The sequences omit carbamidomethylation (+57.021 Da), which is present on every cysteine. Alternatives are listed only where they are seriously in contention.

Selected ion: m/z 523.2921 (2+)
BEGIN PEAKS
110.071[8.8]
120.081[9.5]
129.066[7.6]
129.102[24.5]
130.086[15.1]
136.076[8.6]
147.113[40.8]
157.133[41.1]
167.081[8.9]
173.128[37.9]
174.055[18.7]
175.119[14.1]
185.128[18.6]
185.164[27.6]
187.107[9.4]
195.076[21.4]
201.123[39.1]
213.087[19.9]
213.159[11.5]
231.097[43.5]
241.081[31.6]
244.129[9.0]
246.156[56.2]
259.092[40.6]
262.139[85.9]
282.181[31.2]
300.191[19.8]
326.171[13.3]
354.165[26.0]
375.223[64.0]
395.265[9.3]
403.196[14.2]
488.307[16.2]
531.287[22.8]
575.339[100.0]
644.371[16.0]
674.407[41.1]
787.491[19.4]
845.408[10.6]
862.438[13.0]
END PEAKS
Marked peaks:
147.113 y1 +K
262.139 y2 +D
375.223 y3 +I
488.307 y4 +I
575.339 y5 +S
674.407 y6 +V
787.491 y7 +L
259.092 b2 +EE
129.102 y1-H2O
130.086 y1-NH3
244.129 y2-H2O
241.081 b2-H2O
354.165 b3-H2O
231.097 a2
173.128 internal SI-CO
185.164 internal LV-CO
187.107 internal VS
201.123 internal SI
213.159 internal LV
282.181 internal LVS-H2O
300.191 internal LVS
First choice: EELVSIIDK
P(correct): 0.99
Formula: C46H80N10O17
Error: -0.6 ppm
Backbone bonds with an ion: 7 of 8
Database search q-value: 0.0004
Residues whose order the peaks leave open: none

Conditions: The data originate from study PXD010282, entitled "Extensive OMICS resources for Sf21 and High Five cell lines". Species listed for the study: Spodoptera frugiperda and Trichoplusia ni. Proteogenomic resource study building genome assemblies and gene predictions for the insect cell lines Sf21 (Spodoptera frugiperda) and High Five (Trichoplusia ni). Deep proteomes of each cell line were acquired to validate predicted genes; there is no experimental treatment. Sample details: strain: Sf21; material: cells; extract: tryptic peptides, high pH reversed-phase prefractionated; method: MaxQuant Andromeda peak list, HCD FTMS. Protein digestion was performed with trypsin. Fragment m/z values are singly charged equivalents where a charge could be assigned, and as recorded otherwise.